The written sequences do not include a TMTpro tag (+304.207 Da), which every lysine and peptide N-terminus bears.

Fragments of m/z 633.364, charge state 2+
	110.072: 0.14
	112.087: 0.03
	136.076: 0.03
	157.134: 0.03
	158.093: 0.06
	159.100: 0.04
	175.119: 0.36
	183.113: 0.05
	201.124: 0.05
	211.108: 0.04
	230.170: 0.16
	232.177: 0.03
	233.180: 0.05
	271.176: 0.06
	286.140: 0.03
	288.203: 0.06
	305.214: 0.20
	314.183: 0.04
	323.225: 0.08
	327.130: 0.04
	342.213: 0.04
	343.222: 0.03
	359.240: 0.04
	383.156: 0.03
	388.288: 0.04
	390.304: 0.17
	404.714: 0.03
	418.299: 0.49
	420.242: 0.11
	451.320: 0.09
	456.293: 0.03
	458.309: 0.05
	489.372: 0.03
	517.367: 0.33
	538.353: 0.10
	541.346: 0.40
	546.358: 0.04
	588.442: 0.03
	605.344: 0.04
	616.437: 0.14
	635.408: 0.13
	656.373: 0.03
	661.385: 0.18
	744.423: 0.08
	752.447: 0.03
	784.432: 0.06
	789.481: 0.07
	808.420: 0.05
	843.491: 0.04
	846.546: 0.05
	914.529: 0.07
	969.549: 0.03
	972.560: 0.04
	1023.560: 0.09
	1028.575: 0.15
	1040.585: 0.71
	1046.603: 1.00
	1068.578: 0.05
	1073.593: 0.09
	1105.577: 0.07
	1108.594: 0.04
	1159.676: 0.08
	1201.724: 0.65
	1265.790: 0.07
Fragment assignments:
imm. R-NH3 112.087
y1-NH3 158.093
y1 175.119
y2-NH3 271.176
y2 288.203
cleaved tag 305.214
y3-NH3 342.213
y3 359.240
a1 390.304
b1 418.299
y4 458.309
y5-CH4SO 541.346
b2 546.358
y5 605.344
y6-CH4SO 656.373
b3 661.385
b4-CH4SO 744.423
y7-CH4SO 784.432
b4 808.420
b5-CH4SO 843.491
b6-CH4SO 914.529
b7-H2O 1073.593
Assignment: IQDM[+15.9949]VAIR
Posterior probability: 99%
Alternatives: none close
Modifications: oxidation on M4 | Matched intensity: 34% | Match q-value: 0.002 | From protein: E3 ubiquitin-protein ligase UBR4 (UBR4, Q5T4S7) | Protein positions: 2211-2218

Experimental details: Species of origin: Homo sapiens. Digestion was done with trypsin. Acquisition instrument: Q Exactive HF-X. Fragment peaks have been charge-reduced to 1+ wherever their charge could be determined.